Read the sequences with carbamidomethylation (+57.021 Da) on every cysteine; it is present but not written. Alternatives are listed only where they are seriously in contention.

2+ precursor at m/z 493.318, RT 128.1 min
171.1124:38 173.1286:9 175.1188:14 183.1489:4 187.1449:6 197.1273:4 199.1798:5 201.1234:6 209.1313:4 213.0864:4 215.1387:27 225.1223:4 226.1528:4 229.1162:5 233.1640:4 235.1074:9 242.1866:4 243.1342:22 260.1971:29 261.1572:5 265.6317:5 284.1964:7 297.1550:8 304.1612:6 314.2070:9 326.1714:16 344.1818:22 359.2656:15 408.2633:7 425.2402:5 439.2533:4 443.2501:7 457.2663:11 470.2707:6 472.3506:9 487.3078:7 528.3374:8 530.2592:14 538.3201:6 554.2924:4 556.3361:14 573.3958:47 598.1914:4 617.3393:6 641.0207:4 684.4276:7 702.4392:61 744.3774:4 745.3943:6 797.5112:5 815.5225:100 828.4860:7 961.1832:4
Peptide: GILETLVLK
Assignment confidence: 99%
Modifications: none
Calculated monoisotopic mass: 984.6219 Da
Matched intensity: 70%
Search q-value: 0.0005
Organism: Aquifex aeolicus
Peptide ends: one end was not made by the enzyme
Residues whose order the peaks leave open: G1-I2, L8-K9
Peaks accounted for:
171.1124  b2
187.1449  int(TL-CO)
197.1273  int(TL-H2O)
215.1387  int(TL)
225.1223  int(LE-H2O)
242.1866  y2-H2O
243.1342  int(LE)
260.1971  y2
284.1964  b3
314.2070  int(TLV)
326.1714  int(LET-H2O)
344.1818  int(LET)
359.2656  y3
408.2633  y7++
443.2501  int(ETLV)
457.2663  int(ILET)
472.3506  y4
573.3958  y5
684.4276  y6-H2O
702.4392  y6
797.5112  y7-H2O
815.5225  y7

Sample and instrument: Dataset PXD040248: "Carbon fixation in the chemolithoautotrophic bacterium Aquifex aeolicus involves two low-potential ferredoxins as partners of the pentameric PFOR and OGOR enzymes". Source species: Aquifex aeolicus. Experimental condition: strain: VF5; material: cells; medium: SME mineral medium with thiosulfate under H2/CO2; time: late exponential phase; extract: total protein extract (5% SDS), S-Trap digestion. Protein digestion was performed with trypsin. Instrument and fragmentation method: Q Exactive, HCD.